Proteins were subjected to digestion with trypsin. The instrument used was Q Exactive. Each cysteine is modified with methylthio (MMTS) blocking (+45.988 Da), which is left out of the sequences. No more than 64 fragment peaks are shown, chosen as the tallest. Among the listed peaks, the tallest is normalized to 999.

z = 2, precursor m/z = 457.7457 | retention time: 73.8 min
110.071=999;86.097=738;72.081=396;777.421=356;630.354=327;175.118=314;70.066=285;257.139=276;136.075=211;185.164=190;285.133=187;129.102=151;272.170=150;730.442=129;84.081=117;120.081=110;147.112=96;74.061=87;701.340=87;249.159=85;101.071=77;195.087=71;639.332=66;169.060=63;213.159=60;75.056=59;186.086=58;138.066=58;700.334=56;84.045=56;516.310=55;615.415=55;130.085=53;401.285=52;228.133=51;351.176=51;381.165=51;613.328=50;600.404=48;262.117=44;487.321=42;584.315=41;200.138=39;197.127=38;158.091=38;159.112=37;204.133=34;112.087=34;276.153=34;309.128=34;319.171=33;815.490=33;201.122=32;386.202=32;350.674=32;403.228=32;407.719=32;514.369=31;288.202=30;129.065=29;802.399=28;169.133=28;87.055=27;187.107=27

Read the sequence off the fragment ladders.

Precursor at m/z 457.7457 and 2+, hence neutral mass 913.477 Da.

In the y series, reading runs from the C-terminus and begins at water plus a proton (19.018):
y1 175.118: +156.100 = R
y3 403.228: +228.110 = a gap consistent with D + L/I, or E + V, or M + P
y4 516.310: +113.082 = L/I
y5 630.354: +114.044 = N
y6 777.421: +147.067 = F
Mass difference, last y ion to MH+: 137.06 = H

Putting the steps together: HFNL<228.110>R. This is not a full sequence. I and L are not distinguished.

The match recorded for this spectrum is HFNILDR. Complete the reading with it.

Gap 228.110 -> LD (228.111)
Calculated mass 913.477 Da; observed 913.477 Da.

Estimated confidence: 99%
Peaks accounted for: 110.071 -> immonium H, 86.097 -> immonium L/I, 777.421 -> y6, 630.354 -> y5, 175.118 -> y1, 257.139 -> a2, 285.133 -> b2, 120.081 -> immonium F, 516.310 -> y4, 228.133 -> internal-NI, 381.165 -> b3-H2O, 613.328 -> y5-NH3, 262.117 -> internal-FN, 200.138 -> internal-NI-CO, 158.091 -> y1-NH3, 112.087 -> immonium R-NH3, 386.202 -> y3-NH3, 403.228 -> y3, 87.055 -> immonium N